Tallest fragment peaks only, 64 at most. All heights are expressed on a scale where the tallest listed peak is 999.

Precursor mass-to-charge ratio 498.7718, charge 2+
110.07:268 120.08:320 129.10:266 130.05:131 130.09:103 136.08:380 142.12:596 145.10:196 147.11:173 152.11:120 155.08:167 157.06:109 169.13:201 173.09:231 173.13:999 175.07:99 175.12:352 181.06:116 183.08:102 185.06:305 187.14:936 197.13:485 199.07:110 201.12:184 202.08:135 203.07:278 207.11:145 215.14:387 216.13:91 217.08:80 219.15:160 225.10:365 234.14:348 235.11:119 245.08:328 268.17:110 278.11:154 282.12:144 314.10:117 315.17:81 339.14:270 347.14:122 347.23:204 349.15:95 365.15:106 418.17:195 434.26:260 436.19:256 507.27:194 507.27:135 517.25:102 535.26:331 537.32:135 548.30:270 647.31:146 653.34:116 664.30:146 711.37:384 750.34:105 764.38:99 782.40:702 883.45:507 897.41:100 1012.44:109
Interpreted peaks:
y1: 147.11
y2: 234.14
y3: 347.23
y4: 434.26
y5: 548.30
y6: 711.37
y7: 782.40
y8: 883.45
b2: 215.14
y1-H2O: 129.10
y1-NH3: 130.09
y2-H2O: 216.13
b2-H2O: 197.13
b3-H2O: 268.17
a2: 187.14
NSL internal: 315.17
YNS-H2O internal: 347.14
AYN internal: 349.15
YNS internal: 365.15
Y immonium: 136.08
Leading candidate: ITAYNSLSK (confidence 0.99)
Calculated monoisotopic mass: 995.5288 Da | Error: +0.3 ppm | Matched intensity: 40% | Neutral mass: 995.529 Da

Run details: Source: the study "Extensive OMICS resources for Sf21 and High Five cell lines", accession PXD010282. Species listed for the study: Spodoptera frugiperda and Trichoplusia ni. Protease for the digest: trypsin. Processing: isotope clusters collapsed and converted to charge 1; other peaks left as measured.